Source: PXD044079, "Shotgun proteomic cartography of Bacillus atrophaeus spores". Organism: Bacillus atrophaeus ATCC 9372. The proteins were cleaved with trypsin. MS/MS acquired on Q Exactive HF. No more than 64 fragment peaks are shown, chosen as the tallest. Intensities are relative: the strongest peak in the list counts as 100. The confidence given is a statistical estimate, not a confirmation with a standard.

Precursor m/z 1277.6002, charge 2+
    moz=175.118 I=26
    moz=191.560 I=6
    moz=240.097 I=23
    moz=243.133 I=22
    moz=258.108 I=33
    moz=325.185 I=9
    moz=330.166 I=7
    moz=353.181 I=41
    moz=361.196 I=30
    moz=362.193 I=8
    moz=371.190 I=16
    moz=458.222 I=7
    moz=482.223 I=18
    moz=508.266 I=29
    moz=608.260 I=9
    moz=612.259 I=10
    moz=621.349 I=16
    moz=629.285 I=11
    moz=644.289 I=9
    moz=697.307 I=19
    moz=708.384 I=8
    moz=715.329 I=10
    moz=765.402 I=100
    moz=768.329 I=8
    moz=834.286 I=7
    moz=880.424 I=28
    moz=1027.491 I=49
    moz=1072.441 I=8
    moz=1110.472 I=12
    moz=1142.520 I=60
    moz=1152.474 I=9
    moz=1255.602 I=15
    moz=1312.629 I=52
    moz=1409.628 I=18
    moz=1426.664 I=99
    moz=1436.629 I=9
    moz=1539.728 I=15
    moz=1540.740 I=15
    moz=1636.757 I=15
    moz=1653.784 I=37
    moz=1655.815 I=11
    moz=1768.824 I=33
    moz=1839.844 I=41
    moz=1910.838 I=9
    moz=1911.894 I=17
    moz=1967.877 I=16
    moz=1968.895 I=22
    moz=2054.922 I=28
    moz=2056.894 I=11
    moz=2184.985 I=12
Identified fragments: 175.118 y1, 240.097 b2-H2O, 243.133 internal-LE, 258.108 b2, 330.166 internal-LES, 353.181 b3-H2O, 361.196 y2, 371.190 b3, 458.222 internal-QLES, 482.223 b4-H2O, 508.266 y3, 621.349 y4, 644.289 b6, 697.307 b7-H2O, 708.384 y5, 715.329 b7, 765.402 y6, 880.424 y7, 1027.491 y8, 1142.520 y9, 1255.602 y10, 1312.629 y11, 1409.628 y12-NH3, 1426.664 y12, 1539.728 y13, 1540.740 y13 isotope, 1636.757 y14-NH3, 1653.784 y14, 1768.824 y15, 1839.844 y16, 1967.877 y18, 1968.895 y18 isotope, 2054.922 y19
Match: EQLESGAADNINGLDFDGSLFWR
Match confidence: firm
Precursor error: +3.4 ppm
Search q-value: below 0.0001
Source protein: Lipoprotein (BATR1942_00815, A0ABM5LTM9)
Taxon: Bacillus atrophaeus
Neutral mass: 2553.186 Da
Stretches of unproven order: E1-Q2